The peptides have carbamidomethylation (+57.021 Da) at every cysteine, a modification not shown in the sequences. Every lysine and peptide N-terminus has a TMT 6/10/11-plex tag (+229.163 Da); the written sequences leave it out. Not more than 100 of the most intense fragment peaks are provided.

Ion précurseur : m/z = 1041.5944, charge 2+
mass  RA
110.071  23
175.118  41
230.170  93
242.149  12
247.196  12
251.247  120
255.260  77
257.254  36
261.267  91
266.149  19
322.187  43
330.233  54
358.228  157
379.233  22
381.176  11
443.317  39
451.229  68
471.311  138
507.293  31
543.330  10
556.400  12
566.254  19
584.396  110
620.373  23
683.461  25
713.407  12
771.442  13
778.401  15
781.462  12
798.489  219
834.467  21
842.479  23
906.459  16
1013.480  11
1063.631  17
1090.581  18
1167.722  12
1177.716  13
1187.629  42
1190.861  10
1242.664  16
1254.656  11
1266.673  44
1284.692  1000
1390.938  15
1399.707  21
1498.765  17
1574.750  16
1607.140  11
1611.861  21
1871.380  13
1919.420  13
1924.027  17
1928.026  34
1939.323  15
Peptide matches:
1. QLIVDPPAIQVVEEFR [99%]
Modifications: only the fixed ones; Chemical formula: C93[13C]4H157N22[15N]O27; Mass error: +0.9 ppm; Backbone bonds with an ion: 13 of 15; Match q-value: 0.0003; Neutral mass: 2081.174 Da
Fragment annotation: 175.118 y1; 322.187 y2; 451.229 y3; 778.401 y6; 906.459 y7; 1090.581 y9; 1187.629 y10; 1284.692 y11; 1399.707 y12; 1611.861 y14; 358.228 b1; 471.311 b2; 584.396 b3; 683.461 b4; 798.489 b5; 1063.631 b8; 1266.673 y11-H2O; 781.462 b5-NH3; 330.233 a1; 443.317 a2; 556.400 a3; 242.149 internal IQ; 266.149 internal PPA; 379.233 internal PPAI; 381.176 internal DPPA; 507.293 internal PPAIQ; 230.170 tag ion

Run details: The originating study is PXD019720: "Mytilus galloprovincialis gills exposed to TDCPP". Organism of origin: Mytilus galloprovincialis. Sample conditions: run type: fraction series; material: gills; mixed conditions: control, solvent control (acetone) and TDCPP 10 µg/L at 7 and 28 days; extract: high pH reversed-phase peptide fraction; fraction: fraction 4. The peptides come from proteins digested with trypsin. Instrument used: LTQ Orbitrap Elite.